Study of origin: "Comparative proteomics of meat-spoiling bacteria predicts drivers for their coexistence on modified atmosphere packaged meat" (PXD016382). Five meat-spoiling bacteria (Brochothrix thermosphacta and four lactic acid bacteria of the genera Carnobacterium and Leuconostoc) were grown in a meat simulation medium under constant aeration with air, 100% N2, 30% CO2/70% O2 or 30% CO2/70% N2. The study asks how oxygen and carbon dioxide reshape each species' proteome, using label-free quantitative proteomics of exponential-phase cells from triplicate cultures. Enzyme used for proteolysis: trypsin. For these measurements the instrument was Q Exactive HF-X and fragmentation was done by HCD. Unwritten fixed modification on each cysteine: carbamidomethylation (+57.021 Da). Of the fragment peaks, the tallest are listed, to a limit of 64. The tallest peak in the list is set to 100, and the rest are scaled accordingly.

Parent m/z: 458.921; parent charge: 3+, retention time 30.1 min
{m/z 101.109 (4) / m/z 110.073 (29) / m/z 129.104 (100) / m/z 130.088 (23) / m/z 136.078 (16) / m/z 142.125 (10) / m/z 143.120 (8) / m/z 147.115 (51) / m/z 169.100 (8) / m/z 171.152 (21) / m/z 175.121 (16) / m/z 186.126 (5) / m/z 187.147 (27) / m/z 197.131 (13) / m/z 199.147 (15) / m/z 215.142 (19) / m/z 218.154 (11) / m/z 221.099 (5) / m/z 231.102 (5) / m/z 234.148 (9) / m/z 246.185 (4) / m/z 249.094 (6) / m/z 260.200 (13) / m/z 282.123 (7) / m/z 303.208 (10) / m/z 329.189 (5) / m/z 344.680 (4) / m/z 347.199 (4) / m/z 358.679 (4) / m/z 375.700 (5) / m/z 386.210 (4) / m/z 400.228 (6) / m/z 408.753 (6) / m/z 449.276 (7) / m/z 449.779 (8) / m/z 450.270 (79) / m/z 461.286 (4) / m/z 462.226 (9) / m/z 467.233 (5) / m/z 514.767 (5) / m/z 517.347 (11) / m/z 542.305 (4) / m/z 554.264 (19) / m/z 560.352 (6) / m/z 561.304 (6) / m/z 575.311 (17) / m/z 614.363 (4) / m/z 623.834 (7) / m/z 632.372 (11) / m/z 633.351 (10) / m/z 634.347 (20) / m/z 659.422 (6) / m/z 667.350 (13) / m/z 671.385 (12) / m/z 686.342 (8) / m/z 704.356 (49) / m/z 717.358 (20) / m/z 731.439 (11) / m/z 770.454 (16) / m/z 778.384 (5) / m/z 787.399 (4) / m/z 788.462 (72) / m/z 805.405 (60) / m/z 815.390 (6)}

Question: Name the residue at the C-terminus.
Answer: K, that is, lysine.

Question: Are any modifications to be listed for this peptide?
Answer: None.

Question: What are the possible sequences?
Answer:
1) KYADTHVVNISK (good, 90%)

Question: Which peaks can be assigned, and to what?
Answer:
- 129.104: y1-18
- 147.115: y1
- 110.073: immonium H
- 130.088: y1-17
- 136.078: immonium Y
- 234.148: y2
- 623.834: y11^2+
- 449.276: y8^2+
- 560.352: y5
- 659.422: y6
- 514.767: b9^2+
- 231.102: b4-17^2+
- 542.305: y10^2+
- 101.109: a1
- 358.679: b6^2+
- 461.286: y4

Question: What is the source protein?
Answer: ABC transporter ATP-binding protein (CNY62_09910, A0A1D2LNZ3, Brochothrix thermosphacta), residues 14 to 25; number of other genes with the same peptide: 1.